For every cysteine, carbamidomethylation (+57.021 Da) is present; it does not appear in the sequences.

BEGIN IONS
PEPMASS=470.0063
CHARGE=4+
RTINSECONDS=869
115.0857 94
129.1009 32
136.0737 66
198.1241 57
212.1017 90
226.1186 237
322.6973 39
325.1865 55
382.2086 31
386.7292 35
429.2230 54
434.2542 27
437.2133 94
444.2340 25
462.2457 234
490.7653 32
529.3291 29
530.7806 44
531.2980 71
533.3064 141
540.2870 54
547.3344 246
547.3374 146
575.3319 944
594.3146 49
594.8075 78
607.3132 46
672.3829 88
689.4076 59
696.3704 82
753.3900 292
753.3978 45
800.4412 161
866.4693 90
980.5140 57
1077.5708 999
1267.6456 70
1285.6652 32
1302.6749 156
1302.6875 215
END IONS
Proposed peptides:
1. FRGTIPQPNIGYGSNKK (99%)
Mods: none | Chemical formula: C84H133N25O24 | Calculated monoisotopic mass: 1875.9955 Da | Precursor mass error: +0.3 ppm | Precursor neutral mass: 1875.996 Da | Residues whose order the peaks leave open: F1-T4, G13-K17
Peak annotations:
1077.5708  y10
575.3319  b5
753.3900  y7
547.3344  a5
226.1186  int. PQ
462.2457  b4
800.4412  b7
1302.6749  y12
533.3064  y5
437.2133  int. PQPN
212.1017  int. PN
866.4693  y8
672.3829  b6
696.3704  y6
594.8075  y11-NH3(2+)
136.0737  Y immonium
198.1241  int. PQ-CO
980.5140  y9
325.1865  int. PNI
594.3146  y11-H2O(2+)
530.7806  y10-NH3(2+)
129.1009  y1-H2O
490.7653  y9(2+)
1285.6652  y12-NH3
382.2086  int. PNIG
434.2542  a4
444.2340  b4-H2O

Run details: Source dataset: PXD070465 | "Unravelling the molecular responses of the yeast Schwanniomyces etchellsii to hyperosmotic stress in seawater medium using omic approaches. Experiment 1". Sample details: organism: Schwanniomyces etchellsii; strain: CECT 11406; material: yeast cells. For digestion, trypsin was used. Source instrument: TripleTOF 6600+.